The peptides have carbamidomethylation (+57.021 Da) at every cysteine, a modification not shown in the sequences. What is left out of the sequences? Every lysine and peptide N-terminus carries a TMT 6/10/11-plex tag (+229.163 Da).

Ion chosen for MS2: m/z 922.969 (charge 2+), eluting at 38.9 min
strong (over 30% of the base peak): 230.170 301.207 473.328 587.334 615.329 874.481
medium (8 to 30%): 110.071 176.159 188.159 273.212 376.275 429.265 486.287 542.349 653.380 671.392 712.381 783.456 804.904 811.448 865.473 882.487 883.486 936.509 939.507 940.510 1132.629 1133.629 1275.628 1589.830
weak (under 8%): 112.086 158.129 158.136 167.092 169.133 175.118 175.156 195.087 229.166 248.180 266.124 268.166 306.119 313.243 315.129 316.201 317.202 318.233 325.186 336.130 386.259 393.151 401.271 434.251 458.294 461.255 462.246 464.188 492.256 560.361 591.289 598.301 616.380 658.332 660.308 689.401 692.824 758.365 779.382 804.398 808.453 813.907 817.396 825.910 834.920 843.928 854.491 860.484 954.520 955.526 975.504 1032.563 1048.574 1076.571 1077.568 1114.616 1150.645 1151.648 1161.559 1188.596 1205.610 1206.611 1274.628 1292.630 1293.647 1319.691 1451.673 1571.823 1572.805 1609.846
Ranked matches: {"AQGEPVAGHES[Phospho]PK": 0.99}
Calculated mass: 1843.9235 Da
Explained intensity: 65%
Cleavages seen: 12 of 12
Order not fixed by the main ion series: none
What each peak is:
230.170 cleaved tag
473.328 y2
615.329 b4
587.334 a4
301.207 b1
429.265 b2
486.287 b3
376.275 y1
273.212 a1
671.392 y4-H3PO4
811.448 b6
542.349 y3-H3PO4
110.071 H immonium
940.510 b8 iso1
712.381 b5
939.507 b8
882.487 b7
936.509 y7-H3PO4
1132.629 y9-H3PO4
783.456 a6
1077.568 b9 iso1
401.271 a2
1076.571 b9
266.124 internal AGH
1206.611 b10 iso1
462.246 internal PVAGH
808.453 y5-H3PO4
1274.628 b11-H3PO4
1048.574 a9
591.289 internal PVAGHE
458.294 a3
1205.610 b10
195.087 internal GH
854.491 a7
315.129 internal QGE
325.186 internal PVAG
598.301 b4-NH3
167.092 internal GH-CO
268.166 internal PVA

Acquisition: The sample under study is from Homo sapiens. The sample: strain: KKU-213; material: biliary tract cancer cells; extract: IMAC phosphopeptide enrichment. The digest was prepared with trypsin. MS used: Q Exactive.